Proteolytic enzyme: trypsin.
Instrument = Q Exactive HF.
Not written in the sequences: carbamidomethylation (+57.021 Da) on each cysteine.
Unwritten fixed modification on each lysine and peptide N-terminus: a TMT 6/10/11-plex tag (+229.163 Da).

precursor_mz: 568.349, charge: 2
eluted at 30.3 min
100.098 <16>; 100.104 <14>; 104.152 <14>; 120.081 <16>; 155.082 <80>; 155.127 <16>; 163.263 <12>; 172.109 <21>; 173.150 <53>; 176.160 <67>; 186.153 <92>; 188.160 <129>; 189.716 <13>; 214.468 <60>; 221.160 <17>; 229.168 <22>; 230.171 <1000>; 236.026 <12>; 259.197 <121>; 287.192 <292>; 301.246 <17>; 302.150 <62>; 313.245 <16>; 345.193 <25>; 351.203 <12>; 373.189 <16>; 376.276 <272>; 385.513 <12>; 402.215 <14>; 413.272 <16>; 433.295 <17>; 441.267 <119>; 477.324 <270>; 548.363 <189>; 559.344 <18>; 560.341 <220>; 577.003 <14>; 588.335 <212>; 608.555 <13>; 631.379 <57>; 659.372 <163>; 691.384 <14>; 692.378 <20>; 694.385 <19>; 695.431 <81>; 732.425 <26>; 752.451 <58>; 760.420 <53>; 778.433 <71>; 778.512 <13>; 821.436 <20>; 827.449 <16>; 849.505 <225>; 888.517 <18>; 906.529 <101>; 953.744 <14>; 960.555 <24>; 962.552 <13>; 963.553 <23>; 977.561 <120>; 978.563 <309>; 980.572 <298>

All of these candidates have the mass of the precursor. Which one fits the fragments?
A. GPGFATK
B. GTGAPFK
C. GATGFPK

GPGFATK, listed as A. Matched fragment ions of the b and y series: 11 for A, 4 for B and 4 for C.

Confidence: 0.99
Fragment ions: [(120.081, "F immonium"), (230.171, "cleaved tag"), (259.197, "a1"), (287.192, "b1"), (302.150, "internal PGF"), (373.189, "internal PGFA"), (376.276, "y1"), (413.272, "a3"), (441.267, "b3"), (477.324, "y2"), (548.363, "y3"), (559.344, "precursor-H2O^2"), (560.341, "a4"), (588.335, "b4"), (631.379, "a5"), (659.372, "b5"), (695.431, "y4"), (732.425, "a6"), (752.451, "y5"), (760.420, "b6"), (849.505, "y6")]